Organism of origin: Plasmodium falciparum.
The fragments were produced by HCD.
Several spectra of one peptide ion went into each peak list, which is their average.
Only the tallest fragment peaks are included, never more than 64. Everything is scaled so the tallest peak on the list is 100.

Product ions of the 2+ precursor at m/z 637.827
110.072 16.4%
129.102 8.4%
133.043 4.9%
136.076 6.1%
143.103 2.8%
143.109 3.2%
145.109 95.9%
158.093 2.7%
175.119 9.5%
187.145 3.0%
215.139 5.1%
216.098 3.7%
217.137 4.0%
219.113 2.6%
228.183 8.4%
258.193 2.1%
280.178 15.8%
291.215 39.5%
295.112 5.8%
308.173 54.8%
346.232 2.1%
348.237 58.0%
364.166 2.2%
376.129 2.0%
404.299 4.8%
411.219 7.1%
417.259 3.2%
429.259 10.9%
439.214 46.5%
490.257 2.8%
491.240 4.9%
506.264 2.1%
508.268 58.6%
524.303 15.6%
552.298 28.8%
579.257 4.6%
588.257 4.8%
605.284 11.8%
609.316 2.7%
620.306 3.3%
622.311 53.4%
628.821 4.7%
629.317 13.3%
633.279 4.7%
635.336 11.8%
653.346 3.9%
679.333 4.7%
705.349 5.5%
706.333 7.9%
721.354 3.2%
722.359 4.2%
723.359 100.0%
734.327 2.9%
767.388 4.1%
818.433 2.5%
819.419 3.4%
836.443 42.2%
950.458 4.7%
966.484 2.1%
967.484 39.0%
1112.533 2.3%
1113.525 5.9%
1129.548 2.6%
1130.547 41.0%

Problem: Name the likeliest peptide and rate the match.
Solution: [iTRAQ4plex]-YMITNC[Carbamidomethyl]GK[iTRAQ4plex]
Chance of being right: 99%

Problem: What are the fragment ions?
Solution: C(cam) immonium at 133.04, Y immonium at 136.08, intact tag at 145.11, int IT-CO at 187.15, int IT at 215.14, int TN at 216.10, a1 at 280.18, y1 at 291.22, b1 at 308.17, y2 at 348.24, int TNC[Carbamidomethyl] at 376.13, a2 at 411.22, b2 at 439.21, y3-H2O at 490.26, y3-NH3 at 491.24, y3 at 508.27, a3 at 524.30, b3 at 552.30, y4-NH3 at 605.28, y4 at 622.31, precursor-H2O^2 at 628.82, precursor-NH3^2 at 629.32, b4-H2O at 635.34, b4 at 653.35, y5-H2O at 705.35, y5-NH3 at 706.33, y5 at 723.36, b5 at 767.39, y6-H2O at 818.43, y6-NH3 at 819.42, y6 at 836.44, y7-NH3 at 950.46, y7 at 967.48